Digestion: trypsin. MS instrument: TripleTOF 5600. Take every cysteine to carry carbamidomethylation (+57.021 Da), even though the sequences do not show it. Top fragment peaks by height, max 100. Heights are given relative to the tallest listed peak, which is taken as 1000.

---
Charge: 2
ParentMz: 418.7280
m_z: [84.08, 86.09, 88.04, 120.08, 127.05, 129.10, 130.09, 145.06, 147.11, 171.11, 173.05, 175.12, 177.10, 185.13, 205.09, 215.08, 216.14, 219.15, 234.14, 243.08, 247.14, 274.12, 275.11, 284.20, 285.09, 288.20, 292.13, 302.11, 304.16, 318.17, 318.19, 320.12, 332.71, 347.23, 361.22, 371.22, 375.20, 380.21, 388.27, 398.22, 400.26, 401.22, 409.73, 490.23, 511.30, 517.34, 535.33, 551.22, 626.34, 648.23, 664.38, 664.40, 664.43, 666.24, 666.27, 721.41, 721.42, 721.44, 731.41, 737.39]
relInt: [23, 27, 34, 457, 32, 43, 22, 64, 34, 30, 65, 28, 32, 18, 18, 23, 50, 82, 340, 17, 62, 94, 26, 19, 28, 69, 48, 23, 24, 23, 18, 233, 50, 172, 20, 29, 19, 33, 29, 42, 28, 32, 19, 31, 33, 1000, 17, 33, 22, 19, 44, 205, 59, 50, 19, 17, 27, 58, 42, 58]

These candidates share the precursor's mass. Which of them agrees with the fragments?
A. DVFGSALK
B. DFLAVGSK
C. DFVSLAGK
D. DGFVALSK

DGFVALSK, listed as D.

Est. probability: 99%
Peak assignments:
* 517.34 = y5
* 120.08 = immonium F
* 234.14 = y2
* 320.12 = b3
* 664.40 = y6
* 347.23 = y3
* 219.15 = FV-28 internal
* 145.06 = a2
* 247.14 = FV internal
* 332.71 = y6^2
* 216.14 = y2-18
* 292.13 = a3
* 88.04 = a1
* 147.11 = y1
* 490.23 = b5
* 400.26 = y4-18
* 86.09 = immonium L/I
* 721.42 = y7
* 304.16 = GFV internal
* 302.11 = b3-18
* 84.08 = immonium K-17
* 130.09 = y1-17
* 361.22 = y7^2
* 284.20 = VAL internal
* 409.73 = precursor-18^2
* 185.13 = AL internal